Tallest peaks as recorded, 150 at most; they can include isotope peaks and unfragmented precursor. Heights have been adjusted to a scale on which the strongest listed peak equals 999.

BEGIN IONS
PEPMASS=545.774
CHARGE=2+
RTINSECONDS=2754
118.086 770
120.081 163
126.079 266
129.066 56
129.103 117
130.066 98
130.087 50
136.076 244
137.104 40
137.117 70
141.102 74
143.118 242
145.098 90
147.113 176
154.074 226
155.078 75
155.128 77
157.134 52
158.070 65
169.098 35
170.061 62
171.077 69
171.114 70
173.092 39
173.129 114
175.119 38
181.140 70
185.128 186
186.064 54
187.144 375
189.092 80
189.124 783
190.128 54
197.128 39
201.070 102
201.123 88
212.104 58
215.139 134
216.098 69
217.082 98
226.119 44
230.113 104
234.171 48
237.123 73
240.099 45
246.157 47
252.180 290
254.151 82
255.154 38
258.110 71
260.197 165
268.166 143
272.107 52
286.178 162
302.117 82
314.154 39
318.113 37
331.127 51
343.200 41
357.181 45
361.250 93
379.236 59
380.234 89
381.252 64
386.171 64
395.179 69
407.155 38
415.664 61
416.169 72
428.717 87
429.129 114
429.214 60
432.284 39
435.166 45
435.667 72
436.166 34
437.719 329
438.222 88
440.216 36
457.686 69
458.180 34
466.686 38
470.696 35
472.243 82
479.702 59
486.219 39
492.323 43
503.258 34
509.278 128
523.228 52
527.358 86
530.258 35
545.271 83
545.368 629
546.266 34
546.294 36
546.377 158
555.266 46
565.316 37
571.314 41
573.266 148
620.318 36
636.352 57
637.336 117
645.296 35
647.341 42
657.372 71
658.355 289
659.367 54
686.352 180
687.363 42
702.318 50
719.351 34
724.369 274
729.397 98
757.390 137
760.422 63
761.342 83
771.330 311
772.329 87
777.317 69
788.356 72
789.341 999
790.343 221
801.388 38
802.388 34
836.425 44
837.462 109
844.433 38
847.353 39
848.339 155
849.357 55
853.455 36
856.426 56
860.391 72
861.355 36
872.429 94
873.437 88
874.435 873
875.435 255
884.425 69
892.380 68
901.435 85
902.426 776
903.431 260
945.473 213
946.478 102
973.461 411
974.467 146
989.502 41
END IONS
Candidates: {"TDFR[Label:13C(6)15N(4)]DGSIAV": 0.99}
Modifications: a heavy SILAC label on R4
Calculated mass: 1089.5330 Da
Share of listed intensity explained: 38%
Cleavages seen: 6 of 9
From protein: 2-hydroxyacyl-CoA lyase 2 (ILVBL, A1L0T0)
Residues: 623-632
Taxon: Homo sapiens
Neutral mass: 1089.533 Da
Order not shown by the fragments: F3-R4, D5-S7
Peaks accounted for:
y1 118.086
immonium F 120.081
y2-18 171.114
y2 189.124
y2 13C 190.128
b2 217.082
b7-18^2+ 386.171
int DFR[Label:13C(6)15N(4)] 429.214
b4 530.258
a7 761.342
b7-18 771.330
b7-18 13C 772.329
b7 789.341
b7 13C 790.343
a8 874.435
a8 13C 875.435
b8 902.426
b8 13C 903.431
a9 945.473
a9 13C 946.478
b9 973.461
b9 13C 974.467
y9 989.502

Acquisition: Sample from Homo sapiens. The study asks how cells tolerate RNA damage caused by the chemotherapeutic nucleoside analogue azacytidine, and identifies RNF25 as a resistance factor and GCN1/GCN2 as mediators of the integrated stress response. Triple-SILAC-labelled HAP1 cells of different genotypes (control AAVS, RNF25, GCN1 or GCN2 knockout) were treated with cytidine or azacytidine for 4 hours. Labels were pooled, and ubiquitylome (diGly) and phosphoproteome enrichments were analysed. Enzymatic digestion was performed using trypsin. Fragmentation: HCD; instrument: Q Exactive Plus.